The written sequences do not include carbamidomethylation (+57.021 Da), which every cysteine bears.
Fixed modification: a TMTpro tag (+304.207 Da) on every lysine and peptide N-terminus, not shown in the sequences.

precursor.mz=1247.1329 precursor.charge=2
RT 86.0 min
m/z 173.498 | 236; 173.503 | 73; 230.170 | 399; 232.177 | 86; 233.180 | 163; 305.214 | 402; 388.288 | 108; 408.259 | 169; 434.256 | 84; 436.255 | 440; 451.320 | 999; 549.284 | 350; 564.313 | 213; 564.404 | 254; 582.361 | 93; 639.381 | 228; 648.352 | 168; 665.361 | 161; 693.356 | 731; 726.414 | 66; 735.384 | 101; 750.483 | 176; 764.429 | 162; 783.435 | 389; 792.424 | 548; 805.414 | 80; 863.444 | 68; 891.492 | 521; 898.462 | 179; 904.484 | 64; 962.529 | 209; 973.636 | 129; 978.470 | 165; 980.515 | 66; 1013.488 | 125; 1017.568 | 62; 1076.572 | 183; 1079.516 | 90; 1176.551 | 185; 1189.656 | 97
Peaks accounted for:
y1	451.320
b3	693.356
b4	792.424
b5	891.492
b1	436.255
tag ion	305.214
y5	783.435
y3	639.381
b2	564.313
b6	962.529
y8	1176.551
b7	1076.572
y6	898.462
a1	408.259
a4	764.429
a3	665.361
y7	1013.488
b8	1189.656
y2	582.361
y4	726.414
Candidate: MQEVVANLQYDDGSGMK
Confidence: almost certain
Other contenders: -
PTMs: only the fixed ones
Formula: C94[13C]14H175N23[15N]4O35S2
Mass error: -1.0 ppm
Bond coverage: 16 of 16
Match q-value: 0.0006
Source protein: DNA damage-binding protein 1 (Ddb1, Q9ESW0)
Position in protein: 1105-1121
Observed mass: 2492.251 Da
Residues whose order the peaks leave open: none

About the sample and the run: The sample originates from Rattus norvegicus. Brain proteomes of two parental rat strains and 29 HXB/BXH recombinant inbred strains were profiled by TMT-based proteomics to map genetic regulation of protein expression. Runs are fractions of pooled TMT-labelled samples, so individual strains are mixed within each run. Conditions of this sample: material: whole brain. Enzyme used for proteolysis: trypsin. Instrument: Orbitrap Fusion, HCD.